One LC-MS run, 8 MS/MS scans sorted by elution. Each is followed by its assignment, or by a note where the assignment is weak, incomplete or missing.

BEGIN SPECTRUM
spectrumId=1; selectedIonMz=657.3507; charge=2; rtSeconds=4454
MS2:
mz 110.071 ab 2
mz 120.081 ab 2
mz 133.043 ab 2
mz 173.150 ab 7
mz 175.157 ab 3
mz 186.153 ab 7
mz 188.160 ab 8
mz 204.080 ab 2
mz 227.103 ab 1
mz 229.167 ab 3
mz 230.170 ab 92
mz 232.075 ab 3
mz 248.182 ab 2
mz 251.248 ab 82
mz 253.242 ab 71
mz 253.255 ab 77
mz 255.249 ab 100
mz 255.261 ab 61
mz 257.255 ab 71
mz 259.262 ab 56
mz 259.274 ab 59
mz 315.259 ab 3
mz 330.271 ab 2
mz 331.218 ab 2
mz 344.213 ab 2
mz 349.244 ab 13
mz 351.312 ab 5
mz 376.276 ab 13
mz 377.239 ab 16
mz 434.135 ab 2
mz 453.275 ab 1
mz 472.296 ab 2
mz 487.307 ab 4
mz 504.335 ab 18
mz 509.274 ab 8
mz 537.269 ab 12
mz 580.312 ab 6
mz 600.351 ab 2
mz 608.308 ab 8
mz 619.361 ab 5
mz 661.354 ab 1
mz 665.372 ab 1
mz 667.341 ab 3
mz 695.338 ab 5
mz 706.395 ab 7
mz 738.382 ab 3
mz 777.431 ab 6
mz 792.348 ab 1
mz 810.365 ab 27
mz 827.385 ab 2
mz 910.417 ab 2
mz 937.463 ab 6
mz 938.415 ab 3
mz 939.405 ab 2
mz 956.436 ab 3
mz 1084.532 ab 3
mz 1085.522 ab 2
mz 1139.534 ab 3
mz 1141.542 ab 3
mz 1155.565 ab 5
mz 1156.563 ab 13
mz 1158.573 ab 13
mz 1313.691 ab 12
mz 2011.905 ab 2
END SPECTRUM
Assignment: [TMT6plex]-FC[Carbamidomethyl]ASN[Deamidated]QK[TMT6plex]
Certainty: 0.99
Chemical formula: C51[13C]8H94N12[15N]2O17S; From protein: Vitellogenin domain-containing protein (MGAL_10B076141, A0A8B6HLJ4); Measured neutral mass: 1312.687 Da
Fragment assignments: y(1) at 376.276; y(2) at 504.335; y(3) at 619.361; y(4) at 706.395; y(5) at 777.431; y(6) at 937.463; b(1) at 377.239; b(2) at 537.269; b(3) at 608.308; b(4) at 695.338; b(5) at 810.365; y(2)-17 at 487.307; b(5)-18 at 792.348; a(1) at 349.244; a(2) at 509.274; a(3) at 580.312; a(4) at 667.341; p at 1313.691; imm F at 120.081; imm C(cam) at 133.043; intact tag at 230.170

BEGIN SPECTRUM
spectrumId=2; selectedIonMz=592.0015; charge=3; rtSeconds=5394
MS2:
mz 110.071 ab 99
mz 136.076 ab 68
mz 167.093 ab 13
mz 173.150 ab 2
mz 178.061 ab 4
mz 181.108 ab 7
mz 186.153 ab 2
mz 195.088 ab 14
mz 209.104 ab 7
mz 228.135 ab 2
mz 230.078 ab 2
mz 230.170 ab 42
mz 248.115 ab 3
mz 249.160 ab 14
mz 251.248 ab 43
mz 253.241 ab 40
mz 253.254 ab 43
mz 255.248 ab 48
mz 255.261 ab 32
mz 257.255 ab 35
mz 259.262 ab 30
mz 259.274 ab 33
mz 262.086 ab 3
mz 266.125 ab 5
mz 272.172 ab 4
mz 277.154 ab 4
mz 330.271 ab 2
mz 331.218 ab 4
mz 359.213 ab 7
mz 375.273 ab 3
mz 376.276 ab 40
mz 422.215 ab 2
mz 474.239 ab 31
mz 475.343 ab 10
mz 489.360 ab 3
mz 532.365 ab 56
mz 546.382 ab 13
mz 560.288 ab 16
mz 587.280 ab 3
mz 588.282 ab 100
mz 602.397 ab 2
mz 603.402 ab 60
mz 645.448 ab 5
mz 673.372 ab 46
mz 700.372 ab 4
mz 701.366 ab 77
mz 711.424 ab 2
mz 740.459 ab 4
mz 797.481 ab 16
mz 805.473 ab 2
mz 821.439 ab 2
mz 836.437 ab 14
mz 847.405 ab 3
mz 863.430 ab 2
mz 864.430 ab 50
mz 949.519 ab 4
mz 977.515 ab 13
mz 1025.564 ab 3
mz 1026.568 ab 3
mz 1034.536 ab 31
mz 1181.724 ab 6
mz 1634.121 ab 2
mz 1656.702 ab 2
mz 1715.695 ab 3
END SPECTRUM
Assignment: [TMT6plex]-EN[Deamidated]NIYLGHAGVK[TMT6plex]
Certainty: 0.98
Chemical formula: C74[13C]8H130N18[15N]2O23; Measured neutral mass: 1772.983 Da
Fragment assignments: y(1) at 376.276; y(2) at 475.343; y(3) at 532.365; y(4) at 603.402; y(5) at 740.459; y(6) at 797.481; b(1) at 359.213; b(2) at 474.239; b(3) at 588.282; b(4) at 701.366; b(5) at 864.430; b(6) at 977.515; b(7) at 1034.536; b(5)-17 at 847.405; a(1) at 331.218; a(3) at 560.288; a(4) at 673.372; a(5) at 836.437; a(6) at 949.519; GH-28 internal at 167.093; HA-28 internal at 181.108; GH internal at 195.088; HA internal at 209.104; NI internal at 228.135; N[Deamidated]N internal at 230.078; IY-28 internal at 249.160; GHA internal at 266.125; IY internal at 277.154; imm H at 110.071; imm Y at 136.076; intact tag at 230.170

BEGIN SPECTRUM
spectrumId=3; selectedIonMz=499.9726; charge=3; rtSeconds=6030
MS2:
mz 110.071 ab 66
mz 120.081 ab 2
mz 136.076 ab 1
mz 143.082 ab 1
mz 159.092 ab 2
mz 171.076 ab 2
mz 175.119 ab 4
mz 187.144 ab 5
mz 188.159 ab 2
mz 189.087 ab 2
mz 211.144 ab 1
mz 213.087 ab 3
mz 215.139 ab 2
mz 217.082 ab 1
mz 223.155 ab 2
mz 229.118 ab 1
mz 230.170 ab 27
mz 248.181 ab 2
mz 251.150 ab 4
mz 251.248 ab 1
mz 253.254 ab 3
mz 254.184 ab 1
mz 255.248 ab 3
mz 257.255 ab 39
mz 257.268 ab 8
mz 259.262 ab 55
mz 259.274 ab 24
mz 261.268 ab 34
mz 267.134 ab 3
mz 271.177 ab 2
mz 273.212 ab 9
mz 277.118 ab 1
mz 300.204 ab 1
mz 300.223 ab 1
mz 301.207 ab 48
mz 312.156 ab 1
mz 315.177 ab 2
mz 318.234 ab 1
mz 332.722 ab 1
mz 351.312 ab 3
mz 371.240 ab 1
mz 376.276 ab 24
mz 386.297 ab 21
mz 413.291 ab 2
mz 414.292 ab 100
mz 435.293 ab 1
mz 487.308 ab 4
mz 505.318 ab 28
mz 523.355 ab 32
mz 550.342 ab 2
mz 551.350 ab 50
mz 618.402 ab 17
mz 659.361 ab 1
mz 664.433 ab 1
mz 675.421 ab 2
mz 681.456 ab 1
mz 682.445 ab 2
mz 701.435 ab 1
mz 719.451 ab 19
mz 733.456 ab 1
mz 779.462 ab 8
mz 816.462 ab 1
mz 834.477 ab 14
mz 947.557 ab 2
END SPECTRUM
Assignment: [TMT6plex]-ALHLN[Deamidated]TLEK[TMT6plex]
Certainty: 0.99
Chemical formula: C62[13C]8H118N14[15N]2O19; Measured neutral mass: 1496.896 Da
Fragment assignments: y(1) at 376.276; y(2) at 505.318; y(3) at 618.402; y(4) at 719.451; y(5) at 834.477; y(6) at 947.557; b(1) at 301.207; b(2) at 414.292; b(3) at 551.350; b(4) at 664.433; b(4)^2 at 332.722; b(5) at 779.462; y(2)-18 at 487.308; y(4)-18 at 701.435; y(5)-18 at 816.462; a(1) at 273.212; a(2) at 386.297; a(3) at 523.355; TL-28 internal at 187.144; N[Deamidated]T-28 internal at 189.087; TL internal at 215.139; N[Deamidated]T internal at 217.082; LH-28 internal at 223.155; LN[Deamidated] internal at 229.118; LH internal at 251.150; imm H at 110.071; intact tag at 230.170

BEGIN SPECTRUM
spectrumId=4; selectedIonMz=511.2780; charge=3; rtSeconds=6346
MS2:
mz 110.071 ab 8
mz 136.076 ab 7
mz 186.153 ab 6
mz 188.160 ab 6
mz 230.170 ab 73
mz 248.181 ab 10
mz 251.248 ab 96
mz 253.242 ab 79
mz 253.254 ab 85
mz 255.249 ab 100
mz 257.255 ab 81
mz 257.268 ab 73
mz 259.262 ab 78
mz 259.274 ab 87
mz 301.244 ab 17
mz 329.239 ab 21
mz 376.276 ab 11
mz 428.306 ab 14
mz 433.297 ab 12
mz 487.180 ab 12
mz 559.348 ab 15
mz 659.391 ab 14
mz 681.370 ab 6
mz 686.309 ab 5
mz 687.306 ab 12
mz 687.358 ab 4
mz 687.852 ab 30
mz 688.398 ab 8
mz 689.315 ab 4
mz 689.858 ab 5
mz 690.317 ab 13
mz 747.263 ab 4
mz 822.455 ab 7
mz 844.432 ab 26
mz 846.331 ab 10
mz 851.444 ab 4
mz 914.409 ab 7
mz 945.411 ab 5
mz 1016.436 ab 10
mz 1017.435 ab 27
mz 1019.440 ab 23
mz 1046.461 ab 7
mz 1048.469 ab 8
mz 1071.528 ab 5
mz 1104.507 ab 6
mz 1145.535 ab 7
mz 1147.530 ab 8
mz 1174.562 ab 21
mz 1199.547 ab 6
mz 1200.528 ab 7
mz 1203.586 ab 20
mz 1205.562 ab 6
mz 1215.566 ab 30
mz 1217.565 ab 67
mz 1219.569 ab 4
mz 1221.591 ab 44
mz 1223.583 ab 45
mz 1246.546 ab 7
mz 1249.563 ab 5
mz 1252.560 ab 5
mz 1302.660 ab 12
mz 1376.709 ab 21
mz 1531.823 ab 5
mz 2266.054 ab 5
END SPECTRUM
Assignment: [TMT6plex]-VVMEYPEGK[TMT6plex] with a sodium ion in place of a proton (+21.982 Da) (unlocalised)
Certainty: 0.40
Alternatives: anything else 0.60
Measured neutral mass: 1530.812 Da
Fragment assignments: y(1) at 376.276; y(2) at 433.297; y(4) at 681.370; y(5) at 844.432; y(7) at 1104.507; y(8) at 1203.586; b(1) at 329.239; b(2) at 428.306; b(3) at 559.348; b(4) at 688.398; b(5) at 851.444; a(1) at 301.244; p at 1531.823; imm Y at 136.076; intact tag at 230.170

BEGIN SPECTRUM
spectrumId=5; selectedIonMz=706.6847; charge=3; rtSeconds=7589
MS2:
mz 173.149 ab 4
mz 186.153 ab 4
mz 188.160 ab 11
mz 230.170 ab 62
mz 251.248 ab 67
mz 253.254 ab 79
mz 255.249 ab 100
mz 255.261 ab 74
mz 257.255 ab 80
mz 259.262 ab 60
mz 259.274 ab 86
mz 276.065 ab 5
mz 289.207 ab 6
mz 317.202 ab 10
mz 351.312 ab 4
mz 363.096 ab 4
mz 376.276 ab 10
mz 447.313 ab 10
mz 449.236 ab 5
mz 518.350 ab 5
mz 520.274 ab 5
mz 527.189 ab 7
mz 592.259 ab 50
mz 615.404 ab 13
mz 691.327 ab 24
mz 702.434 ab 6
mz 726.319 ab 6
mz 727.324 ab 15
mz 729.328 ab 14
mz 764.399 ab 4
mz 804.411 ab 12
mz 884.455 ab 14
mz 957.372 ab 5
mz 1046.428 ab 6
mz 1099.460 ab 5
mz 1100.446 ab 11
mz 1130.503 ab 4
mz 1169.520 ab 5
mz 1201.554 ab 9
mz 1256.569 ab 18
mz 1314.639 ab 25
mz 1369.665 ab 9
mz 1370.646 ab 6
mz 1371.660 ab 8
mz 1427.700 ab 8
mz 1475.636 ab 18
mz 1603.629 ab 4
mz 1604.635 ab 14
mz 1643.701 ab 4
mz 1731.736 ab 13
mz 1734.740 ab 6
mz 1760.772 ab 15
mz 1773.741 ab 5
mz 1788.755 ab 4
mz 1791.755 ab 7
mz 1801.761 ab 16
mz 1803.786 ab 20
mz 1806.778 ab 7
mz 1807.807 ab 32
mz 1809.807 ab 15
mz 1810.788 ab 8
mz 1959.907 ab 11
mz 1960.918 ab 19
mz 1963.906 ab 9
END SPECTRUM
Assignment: [TMT6plex]-SC[Carbamidomethyl]DVILAMDC[Carbamidomethyl]SPAAK[TMT6plex], carrying a sodium ion in place of a proton (+21.982 Da) at an undetermined site
Certainty: 0.90
From protein: Vitellogenin (MGAL_10B083961, A0A8B6F3S5); Measured neutral mass: 2117.032 Da
Fragment assignments: y(1) at 376.276; y(2) at 447.313; y(3) at 518.350; y(4) at 615.404; y(5) at 702.434; y(8) at 1130.503; y(9) at 1201.554; y(10) at 1314.639; b(1) at 317.202; b(3) at 592.259; b(4) at 691.327; b(5) at 804.411; a(1) at 289.207; a(2) at 449.236; intact tag at 230.170

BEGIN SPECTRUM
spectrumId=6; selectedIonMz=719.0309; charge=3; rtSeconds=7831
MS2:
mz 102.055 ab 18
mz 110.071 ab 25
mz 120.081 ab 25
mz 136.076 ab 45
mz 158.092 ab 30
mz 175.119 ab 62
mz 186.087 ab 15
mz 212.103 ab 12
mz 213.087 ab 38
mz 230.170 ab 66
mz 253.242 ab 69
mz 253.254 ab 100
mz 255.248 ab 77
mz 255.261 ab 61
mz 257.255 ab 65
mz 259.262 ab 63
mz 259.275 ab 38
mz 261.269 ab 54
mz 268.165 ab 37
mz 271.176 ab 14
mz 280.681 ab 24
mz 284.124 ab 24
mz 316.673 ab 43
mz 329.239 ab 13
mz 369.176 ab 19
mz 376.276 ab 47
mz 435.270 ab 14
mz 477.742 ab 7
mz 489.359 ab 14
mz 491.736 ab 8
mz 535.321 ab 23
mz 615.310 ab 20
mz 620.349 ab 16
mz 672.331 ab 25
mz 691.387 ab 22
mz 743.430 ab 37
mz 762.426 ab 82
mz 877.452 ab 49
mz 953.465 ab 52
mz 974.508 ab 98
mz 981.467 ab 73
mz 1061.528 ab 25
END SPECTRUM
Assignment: [TMT6plex]-MRN[Deamidated]GYELSPDAAANFIR
Certainty: 0.90
Chemical formula: C91[13C]4H148N25[15N]O29S; From protein: Proteasome subunit beta (MGAL_10B071292, A0A8B6CKU0); Measured neutral mass: 2154.071 Da
Fragment assignments: y(1) at 175.119; y(3) at 435.270; y(5) at 620.349; y(6) at 691.387; y(7) at 762.426; y(8) at 877.452; y(9) at 974.508; y(10) at 1061.528; b(3)^2 at 316.673; b(6) at 981.467; y(1)-17 at 158.092; y(2)-17 at 271.176; b(3)-17 at 615.310; b(4)-17 at 672.331; a(6) at 953.465; PDA internal at 284.124; imm E at 102.055; imm F at 120.081; imm Y at 136.076; intact tag at 230.170

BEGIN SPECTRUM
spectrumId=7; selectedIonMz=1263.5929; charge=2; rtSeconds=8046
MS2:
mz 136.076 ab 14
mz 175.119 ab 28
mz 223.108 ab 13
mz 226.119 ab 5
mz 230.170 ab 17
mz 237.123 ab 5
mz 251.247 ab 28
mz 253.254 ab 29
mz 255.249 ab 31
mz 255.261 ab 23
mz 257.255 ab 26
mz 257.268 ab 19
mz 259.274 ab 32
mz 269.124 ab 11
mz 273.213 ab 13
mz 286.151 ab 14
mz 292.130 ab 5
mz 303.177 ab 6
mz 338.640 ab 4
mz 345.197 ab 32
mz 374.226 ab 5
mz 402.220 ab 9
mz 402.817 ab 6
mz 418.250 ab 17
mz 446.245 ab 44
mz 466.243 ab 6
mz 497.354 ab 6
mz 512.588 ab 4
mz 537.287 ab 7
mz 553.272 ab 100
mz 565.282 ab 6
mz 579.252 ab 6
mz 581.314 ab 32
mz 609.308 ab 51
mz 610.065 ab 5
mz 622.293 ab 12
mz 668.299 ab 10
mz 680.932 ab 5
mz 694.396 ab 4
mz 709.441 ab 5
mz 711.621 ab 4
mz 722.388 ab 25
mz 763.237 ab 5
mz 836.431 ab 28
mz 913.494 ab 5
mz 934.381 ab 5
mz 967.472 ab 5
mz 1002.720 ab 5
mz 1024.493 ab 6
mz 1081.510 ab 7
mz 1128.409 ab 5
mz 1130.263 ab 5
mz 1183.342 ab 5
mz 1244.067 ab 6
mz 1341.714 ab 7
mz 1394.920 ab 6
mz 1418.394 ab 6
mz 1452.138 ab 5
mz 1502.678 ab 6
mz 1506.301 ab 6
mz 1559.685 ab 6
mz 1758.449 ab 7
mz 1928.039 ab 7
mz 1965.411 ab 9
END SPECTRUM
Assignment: [TMT6plex]-DTYINMGGQFNSLSTN[Deamidated]SYQR
Certainty: 0.98
Chemical formula: C105[13C]4H165N28[15N]O38S; From protein: VWFD domain-containing protein (MGAL_10B092382A, A0A8B6HNF8); Measured neutral mass: 2525.171 Da
Fragment assignments: y(1) at 175.119; y(2) at 303.177; y(3) at 466.243; y(4) at 553.272; y(5) at 668.299; y(13) at 1502.678; y(14) at 1559.685; b(1) at 345.197; b(2) at 446.245; b(3) at 609.308; b(4) at 722.388; b(5) at 836.431; b(6) at 967.472; b(7) at 1024.493; b(8) at 1081.510; y(2)-17 at 286.151; a(2) at 418.250; a(3) at 581.314; a(4) at 694.396; YQ internal at 292.130; imm Y at 136.076; intact tag at 230.170

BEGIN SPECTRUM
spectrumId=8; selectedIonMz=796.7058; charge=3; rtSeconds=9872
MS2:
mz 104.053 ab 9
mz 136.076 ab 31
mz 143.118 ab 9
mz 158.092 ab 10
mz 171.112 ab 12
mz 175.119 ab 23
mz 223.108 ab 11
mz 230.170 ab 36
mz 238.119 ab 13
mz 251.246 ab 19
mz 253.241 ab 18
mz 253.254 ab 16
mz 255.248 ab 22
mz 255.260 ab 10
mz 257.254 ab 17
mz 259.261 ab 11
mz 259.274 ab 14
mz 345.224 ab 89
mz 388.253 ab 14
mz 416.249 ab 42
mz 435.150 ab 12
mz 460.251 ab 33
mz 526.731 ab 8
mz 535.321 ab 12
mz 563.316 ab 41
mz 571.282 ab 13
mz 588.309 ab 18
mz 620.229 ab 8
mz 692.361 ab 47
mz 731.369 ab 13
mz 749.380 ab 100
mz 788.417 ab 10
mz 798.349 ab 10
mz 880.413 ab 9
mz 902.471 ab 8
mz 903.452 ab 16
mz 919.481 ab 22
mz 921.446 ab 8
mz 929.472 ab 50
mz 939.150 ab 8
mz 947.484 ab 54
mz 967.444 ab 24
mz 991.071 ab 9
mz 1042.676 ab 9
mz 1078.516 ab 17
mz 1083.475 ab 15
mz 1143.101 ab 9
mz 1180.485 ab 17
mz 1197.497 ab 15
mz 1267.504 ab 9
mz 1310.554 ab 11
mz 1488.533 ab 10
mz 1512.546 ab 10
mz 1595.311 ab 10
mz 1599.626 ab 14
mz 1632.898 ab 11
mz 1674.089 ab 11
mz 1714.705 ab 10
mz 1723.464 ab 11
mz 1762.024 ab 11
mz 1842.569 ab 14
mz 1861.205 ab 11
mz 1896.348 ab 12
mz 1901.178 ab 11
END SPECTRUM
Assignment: [TMT6plex]-WFEGPTMIDDSYEQN[Deamidated]GIR
Certainty: 0.99
Chemical formula: C103[13C]4H155N24[15N]O35S; From protein: Ig-like domain-containing protein (MGAL_10B033035, A0A8B6EE65); Measured neutral mass: 2387.096 Da
Fragment assignments: y(1) at 175.119; y(3) at 345.224; y(4) at 460.251; y(5) at 588.309; y(7) at 880.413; y(8) at 967.444; y(10) at 1197.497; b(1) at 416.249; b(2) at 563.316; b(3) at 692.361; b(4) at 749.380; b(6) at 947.484; b(7) at 1078.516; y(1)-17 at 158.092; y(5)-17 at 571.282; y(10)-17 at 1180.485; b(4)-18 at 731.369; b(6)-18 at 929.472; a(1) at 388.253; a(2) at 535.321; a(6) at 919.481; GI-28 internal at 143.118; GI internal at 171.112; imm M at 104.053; imm Y at 136.076; intact tag at 230.170

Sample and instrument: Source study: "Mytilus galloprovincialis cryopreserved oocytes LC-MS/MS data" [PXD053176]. The sample was prepared from Mytilus galloprovincialis. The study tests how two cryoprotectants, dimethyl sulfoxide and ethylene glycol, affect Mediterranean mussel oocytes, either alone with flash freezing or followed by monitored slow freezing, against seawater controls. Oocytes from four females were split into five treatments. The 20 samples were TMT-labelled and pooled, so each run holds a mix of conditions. Experimental condition: material: oocytes; multiplexed conditions: seawater control, DMSO 1.5 M, ethylene glycol 1.5 M, each cryoprotectant with flash freezing or monitored slow freezing; fraction: 4. Digestion: trypsin. Mass spectrometer used: LTQ Orbitrap Elite.